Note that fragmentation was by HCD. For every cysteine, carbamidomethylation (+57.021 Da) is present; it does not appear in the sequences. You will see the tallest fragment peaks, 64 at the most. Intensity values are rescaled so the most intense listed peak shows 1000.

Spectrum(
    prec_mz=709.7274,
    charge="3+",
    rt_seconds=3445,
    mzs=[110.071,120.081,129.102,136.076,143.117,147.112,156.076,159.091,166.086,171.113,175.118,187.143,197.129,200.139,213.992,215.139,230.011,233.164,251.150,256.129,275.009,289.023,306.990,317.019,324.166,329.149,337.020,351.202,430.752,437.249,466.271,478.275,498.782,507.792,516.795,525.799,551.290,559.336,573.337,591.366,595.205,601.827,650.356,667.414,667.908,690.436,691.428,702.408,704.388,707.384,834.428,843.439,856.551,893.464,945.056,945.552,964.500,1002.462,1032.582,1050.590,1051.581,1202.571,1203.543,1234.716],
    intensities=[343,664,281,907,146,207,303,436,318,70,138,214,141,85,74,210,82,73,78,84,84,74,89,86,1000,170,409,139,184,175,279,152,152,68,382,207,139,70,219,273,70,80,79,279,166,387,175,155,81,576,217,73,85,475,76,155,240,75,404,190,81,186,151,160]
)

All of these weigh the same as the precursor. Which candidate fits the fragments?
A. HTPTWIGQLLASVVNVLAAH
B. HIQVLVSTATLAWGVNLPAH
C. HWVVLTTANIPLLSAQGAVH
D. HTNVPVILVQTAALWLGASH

Candidate B, HIQVLVSTATLAWGVNLPAH. Matching the b and y ions to the spectrum gives 1 for A, 15 for B, 1 for C and 1 for D.

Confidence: firm, 99%
Explained peaks: 110.071 [immonium H], 156.076 [y1], 159.091 [immonium W], 187.143 [int(TL-CO)], 197.129 [int(TL-H2O)], 215.139 [int(TL)], 251.150 [b2], 324.166 [y3], 430.752 [b8-H2O 2+], 437.249 [y4], 466.271 [b9-H2O 2+], 478.275 [b4], 516.795 [b10-H2O 2+], 525.799 [b10 2+], 551.290 [y5], 573.337 [b11-H2O 2+], 591.366 [b5], 650.356 [y6], 690.436 [b6], 707.384 [y7], 893.464 [y8], 964.500 [y9], 1032.582 [b10-H2O], 1050.590 [b10], 1234.716 [b12]